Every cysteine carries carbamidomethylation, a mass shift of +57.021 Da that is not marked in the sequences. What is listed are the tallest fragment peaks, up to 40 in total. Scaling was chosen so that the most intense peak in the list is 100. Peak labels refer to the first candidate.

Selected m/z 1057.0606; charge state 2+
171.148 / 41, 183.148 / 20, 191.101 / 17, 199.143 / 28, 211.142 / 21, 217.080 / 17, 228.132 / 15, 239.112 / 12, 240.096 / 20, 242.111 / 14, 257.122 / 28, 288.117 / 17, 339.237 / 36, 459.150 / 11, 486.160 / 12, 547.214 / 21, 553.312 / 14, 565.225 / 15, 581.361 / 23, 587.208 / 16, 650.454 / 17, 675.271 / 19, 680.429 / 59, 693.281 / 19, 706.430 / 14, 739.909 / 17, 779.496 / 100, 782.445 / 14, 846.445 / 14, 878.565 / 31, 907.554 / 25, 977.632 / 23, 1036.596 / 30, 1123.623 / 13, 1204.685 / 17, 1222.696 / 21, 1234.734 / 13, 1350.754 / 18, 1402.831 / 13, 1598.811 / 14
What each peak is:
ion	m/z
y2	191.101
y5	565.225
y6	693.281
b2	199.143
b6	650.454
b7	779.496
b8	878.565
b9	977.632
b11	1234.734
y3-H2O	288.117
y5-H2O	547.214
y6-H2O	675.271
b13-H2O	1402.831
a2	171.148
int. PL-CO	183.148
int. PL	211.142
int. ES	217.080
int. VQ	228.132
int. QQ	257.122
int. PLK	339.237
int. PLKLE	581.361
int. PLKLEV	680.429
Peptide call: VVPLKLEVVQESVQQMDTA, confident, 99%
Calculated monoisotopic mass: 2112.1137 Da
Share of listed intensity explained: 67%
Bond coverage: 9 of 18
Order not shown by the fragments: P3-L6, Q10-E11, S12-V13, Q15-D17, T18-A19

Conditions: Sampled organism(s): Sparus aurata. Gilthead seabream were exposed to mild and more intense levels of different stressors (overcrowding, repeated net-handling, hypoxia) in triplicate tanks, with four fish per tank sampled. Skin mucus proteomes were profiled by shotgun proteomics to find minimally invasive stress biomarkers and stress-related pathway changes. Experimental condition: material: skin mucus; treatment: hypoxia. The digest was prepared with trypsin. Run on Q Exactive.